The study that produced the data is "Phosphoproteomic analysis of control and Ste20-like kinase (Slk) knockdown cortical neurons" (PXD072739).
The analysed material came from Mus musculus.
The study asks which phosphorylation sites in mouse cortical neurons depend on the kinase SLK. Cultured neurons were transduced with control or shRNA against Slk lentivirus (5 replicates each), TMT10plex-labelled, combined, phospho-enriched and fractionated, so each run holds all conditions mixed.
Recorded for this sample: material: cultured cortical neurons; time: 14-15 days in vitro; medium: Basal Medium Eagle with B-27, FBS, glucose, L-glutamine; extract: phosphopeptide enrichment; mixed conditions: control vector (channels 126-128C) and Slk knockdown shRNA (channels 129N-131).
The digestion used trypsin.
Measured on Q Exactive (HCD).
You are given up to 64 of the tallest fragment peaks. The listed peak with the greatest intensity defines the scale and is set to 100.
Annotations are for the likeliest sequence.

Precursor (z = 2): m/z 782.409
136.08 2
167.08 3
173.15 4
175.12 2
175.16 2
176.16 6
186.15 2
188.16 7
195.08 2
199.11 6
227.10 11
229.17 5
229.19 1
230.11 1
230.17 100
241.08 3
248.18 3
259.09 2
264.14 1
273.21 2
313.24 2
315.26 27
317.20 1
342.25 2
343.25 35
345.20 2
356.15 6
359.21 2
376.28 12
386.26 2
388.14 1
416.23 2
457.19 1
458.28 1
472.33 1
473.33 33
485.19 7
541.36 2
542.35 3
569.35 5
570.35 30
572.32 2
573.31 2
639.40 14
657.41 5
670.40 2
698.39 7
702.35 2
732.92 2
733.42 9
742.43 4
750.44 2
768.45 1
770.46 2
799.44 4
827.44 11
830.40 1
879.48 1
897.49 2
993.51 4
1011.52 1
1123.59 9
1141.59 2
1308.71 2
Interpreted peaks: 376.28: y1 | 473.33: y2 | 343.25: b1 | 569.35: b3 | 698.39: b4 | 827.44: b5 | 542.35: y3-H3PO4 | 639.40: y4-H3PO4 | 768.45: y5-H3PO4 | 897.49: y6-H3PO4 | 1123.59: y8-H3PO4 | 993.51: b7-H3PO4 | 315.26: a1 | 541.36: a3 | 670.40: a4 | 799.44: a5 | 733.42: parent-H3PO4++ | 356.15: int(PEE) | 388.14: int(EEE) | 485.19: int(PEEE) | 230.17: intact tag
Peptide: (tmt)-LPEEEPS(ph)PK(tmt) (high, 99%)
Molecular formula: C61[13C]8H113N12[15N]2O24P
Calculated monoisotopic mass: 1562.7999 Da
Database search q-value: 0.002
From protein: Formin-2 (Fmn2, Q9JL04)
Stretches of unproven order: P2-E3, P6-S7